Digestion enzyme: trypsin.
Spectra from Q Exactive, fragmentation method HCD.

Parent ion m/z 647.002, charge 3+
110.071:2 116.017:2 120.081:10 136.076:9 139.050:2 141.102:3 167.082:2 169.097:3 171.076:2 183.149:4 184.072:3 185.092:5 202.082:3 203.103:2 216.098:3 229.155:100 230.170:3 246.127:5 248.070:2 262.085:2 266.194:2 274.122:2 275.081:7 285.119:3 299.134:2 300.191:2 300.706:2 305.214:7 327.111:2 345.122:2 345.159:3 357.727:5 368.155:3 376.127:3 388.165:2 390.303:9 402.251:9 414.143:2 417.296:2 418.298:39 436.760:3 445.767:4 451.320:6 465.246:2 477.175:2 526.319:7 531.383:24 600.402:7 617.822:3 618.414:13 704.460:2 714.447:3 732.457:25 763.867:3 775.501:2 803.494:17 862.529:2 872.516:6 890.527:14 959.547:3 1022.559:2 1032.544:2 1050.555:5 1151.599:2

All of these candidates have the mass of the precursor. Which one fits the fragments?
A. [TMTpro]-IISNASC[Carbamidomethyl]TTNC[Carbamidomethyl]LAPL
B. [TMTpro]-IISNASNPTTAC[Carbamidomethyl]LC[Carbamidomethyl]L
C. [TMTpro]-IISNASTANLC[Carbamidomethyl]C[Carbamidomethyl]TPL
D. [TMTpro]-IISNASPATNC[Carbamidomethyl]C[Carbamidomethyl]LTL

Option: A; peptide: [TMTpro]-IISNASC[Carbamidomethyl]TTNC[Carbamidomethyl]LAPL. Matches among the b and y ions: 10 for A, 6 for B, 7 for C and 6 for D.

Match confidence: 99%
Fragment annotation: y2 +PL 229.155, y3 +A 300.191, b1 +[TMTpro]-I 418.298, b2 +I 531.383, b3 +S 618.414, b4 +N 732.457, b5 +A 803.494, b6 +S 890.527, b7 +C[Carbamidomethyl] 1050.555, b8 +T 1151.599, b3-H2O 600.402, b4-H2O 714.447, b6-H2O 872.516, b7-H2O 1032.544, a1 390.303, a4 704.460, a5 775.501, a6 862.529, a7 1022.559, AP-CO internal 141.102, AP internal 169.097, SN-H2O internal 184.072, TT-H2O internal 185.092, SN internal 202.082, TT internal 203.103, TN internal 216.098, C[Carbamidomethyl]L-CO internal 246.127, SC[Carbamidomethyl] internal 248.070, C[Carbamidomethyl]T internal 262.085, C[Carbamidomethyl]L internal 274.122, NC[Carbamidomethyl] internal 275.081, C[Carbamidomethyl]LA internal 345.159, TNC[Carbamidomethyl] internal 376.127, NC[Carbamidomethyl]L internal 388.165, C[Carbamidomethyl]TTN internal 477.175, cleaved tag 305.214